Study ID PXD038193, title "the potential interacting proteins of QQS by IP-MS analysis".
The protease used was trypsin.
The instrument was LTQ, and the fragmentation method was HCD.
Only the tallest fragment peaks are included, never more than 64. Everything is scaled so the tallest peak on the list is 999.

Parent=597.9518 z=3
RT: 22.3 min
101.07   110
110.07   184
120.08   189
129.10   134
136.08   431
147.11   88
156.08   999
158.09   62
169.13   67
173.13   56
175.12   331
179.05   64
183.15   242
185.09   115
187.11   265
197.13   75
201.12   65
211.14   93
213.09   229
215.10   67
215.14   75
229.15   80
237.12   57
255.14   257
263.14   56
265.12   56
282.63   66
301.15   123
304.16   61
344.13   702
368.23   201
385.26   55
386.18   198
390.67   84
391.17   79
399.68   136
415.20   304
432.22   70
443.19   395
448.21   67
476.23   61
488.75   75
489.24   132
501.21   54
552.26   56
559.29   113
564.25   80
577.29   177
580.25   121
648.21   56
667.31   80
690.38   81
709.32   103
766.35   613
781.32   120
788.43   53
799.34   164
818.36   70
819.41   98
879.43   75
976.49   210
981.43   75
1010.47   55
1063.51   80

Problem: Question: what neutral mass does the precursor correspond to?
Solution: Subtract 1.00728 from the m/z and multiply the result by 3: 1790.834 Da.

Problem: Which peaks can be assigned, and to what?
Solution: 101.07 a1; 110.07 imm(H); 120.08 imm(F); 136.08 imm(Y); 158.09 y1-NH3; 175.12 y1; 213.09 b2-NH3; 282.63 b6-H2O 2+; 304.16 y2; 399.68 b8-H2O 2+; 448.21 b9-H2O 2+; 488.75 y9 2+; 489.24 y4; 564.25 b6-H2O; 709.32 y6; 766.35 y7; 799.34 b8-NH3; 879.43 y8; 976.49 y9; 1063.51 y10

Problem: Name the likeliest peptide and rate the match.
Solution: QTGTGHFSPIGGYNAER [confident]

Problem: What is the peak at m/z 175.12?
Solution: mz=175.12; ion=y1; description=the last residue (R), charge 1+

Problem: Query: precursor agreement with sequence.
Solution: The expected m/z is 597.9518, making the error 0.0 ppm.